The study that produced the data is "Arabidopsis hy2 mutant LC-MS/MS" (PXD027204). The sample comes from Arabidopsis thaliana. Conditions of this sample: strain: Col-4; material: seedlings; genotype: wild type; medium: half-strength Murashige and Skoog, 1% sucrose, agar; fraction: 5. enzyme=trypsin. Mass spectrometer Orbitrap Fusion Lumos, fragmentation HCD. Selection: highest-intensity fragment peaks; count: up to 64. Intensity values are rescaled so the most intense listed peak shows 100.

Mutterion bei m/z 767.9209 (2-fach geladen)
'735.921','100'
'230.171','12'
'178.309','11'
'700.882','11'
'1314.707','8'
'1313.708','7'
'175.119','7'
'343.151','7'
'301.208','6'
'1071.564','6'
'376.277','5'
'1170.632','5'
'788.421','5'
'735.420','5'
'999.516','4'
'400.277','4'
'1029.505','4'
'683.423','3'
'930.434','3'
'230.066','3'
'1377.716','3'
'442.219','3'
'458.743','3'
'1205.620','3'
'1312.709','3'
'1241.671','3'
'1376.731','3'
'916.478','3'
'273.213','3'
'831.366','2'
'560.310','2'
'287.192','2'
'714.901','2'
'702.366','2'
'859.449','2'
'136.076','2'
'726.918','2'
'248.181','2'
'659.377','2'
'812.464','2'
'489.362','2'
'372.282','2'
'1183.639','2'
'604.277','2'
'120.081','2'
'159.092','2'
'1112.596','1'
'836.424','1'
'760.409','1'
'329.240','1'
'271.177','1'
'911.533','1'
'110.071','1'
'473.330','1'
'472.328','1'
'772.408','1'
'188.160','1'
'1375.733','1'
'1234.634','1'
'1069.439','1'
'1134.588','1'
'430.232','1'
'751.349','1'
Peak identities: 175.119 y1 | 230.171 whole tag | 271.177 y2-NH3 | 273.213 a1 | 301.208 b1 | 372.282 a2 | 400.277 b2 | 472.328 y4 | 560.310 b3 | 659.377 b4 | 683.423 y7-CH4SO | 735.921 precursor-CH4SO 2+ | 788.421 b5 | 812.464 y8-CH4SO | 859.449 b6 | 911.533 y9-CH4SO | 916.478 b7 | 999.516 b8-CH4SO | 1071.564 y10-CH4SO | 1112.596 b9-CH4SO | 1170.632 y11-CH4SO | 1183.639 b10-CH4SO | 1234.634 y11
Sequences that fit:
1. (tmt)-AVC(cam)VEAGM(ox)LALR [fairly high, 90%]
Chemical formula: C62[13C]4H116N17[15N]O19S2 | Mass error: +4.1 ppm | Share of listed intensity explained: 59% | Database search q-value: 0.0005 | Measured neutral mass: 1533.827 Da | Residues whose order the peaks leave open: L9-L11